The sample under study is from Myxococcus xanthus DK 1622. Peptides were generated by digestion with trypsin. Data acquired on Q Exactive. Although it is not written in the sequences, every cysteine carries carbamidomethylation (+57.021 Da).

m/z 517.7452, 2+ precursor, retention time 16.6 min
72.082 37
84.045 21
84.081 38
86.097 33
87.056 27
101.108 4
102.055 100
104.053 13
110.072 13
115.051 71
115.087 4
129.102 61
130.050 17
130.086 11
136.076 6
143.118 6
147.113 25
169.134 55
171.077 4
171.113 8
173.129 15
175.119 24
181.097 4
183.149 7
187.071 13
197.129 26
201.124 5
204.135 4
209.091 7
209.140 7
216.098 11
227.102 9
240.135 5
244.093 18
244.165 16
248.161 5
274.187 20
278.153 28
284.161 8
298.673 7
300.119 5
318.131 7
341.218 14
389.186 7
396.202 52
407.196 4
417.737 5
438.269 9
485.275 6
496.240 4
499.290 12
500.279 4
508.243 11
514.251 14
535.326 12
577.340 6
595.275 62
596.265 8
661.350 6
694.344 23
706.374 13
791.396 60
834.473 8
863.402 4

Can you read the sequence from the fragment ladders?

The precursor at m/z 517.7452, charge 2+, has a neutral mass of 1033.476 Da.

y ladder as read from the C-terminus, with water plus a proton (19.018) as the base:
y1 147.113: +128.095 = K
y2 278.153: +131.040 = M
y3 407.196: +129.043 = E
y4 508.243: +101.047 = T
y5 595.275: +87.032 = S
y6 694.344: +99.069 = V
y7 791.396: +97.052 = P
From the last y ion up to MH+: 243.09 = a gap that fits D + Q, or E + N, or G + W (order open)

The b ions, taken from the N-terminus, build up from a proton (1.007):
b ion 115.051: +114.044 = a gap consistent with N, or G + G
b ion 244.093: +129.042 = E

Combined: <114.044>EPVSTEMK. These steps give only the mass of each gap.

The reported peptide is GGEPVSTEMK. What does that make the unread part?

114.044 = GG (calculated 114.043)
Its calculated mass is 1033.475 Da, and the precursor gives 1033.476.

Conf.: almost certain
What each peak is: 72.082 [immonium V]; 84.045 [immonium E-H2O]; 84.081 [immonium K-NH3]; 87.056 [a2]; 101.108 [immonium K]; 102.055 [immonium E]; 104.053 [immonium M]; 115.051 [b2]; 129.102 [y1-H2O]; 130.086 [y1-NH3]; 147.113 [y1]; 216.098 [a3]; 244.093 [b3]; 278.153 [y2]; 284.161 [internal-PVS]; 300.119 [internal-STE-H2O]; 318.131 [internal-STE]; 389.186 [y3-H2O]; 396.202 [y7²⁺]; 407.196 [y3]; 508.243 [y4]; 514.251 [internal-PVSTE]; 595.275 [y5]; 694.344 [y6]; 791.396 [y7]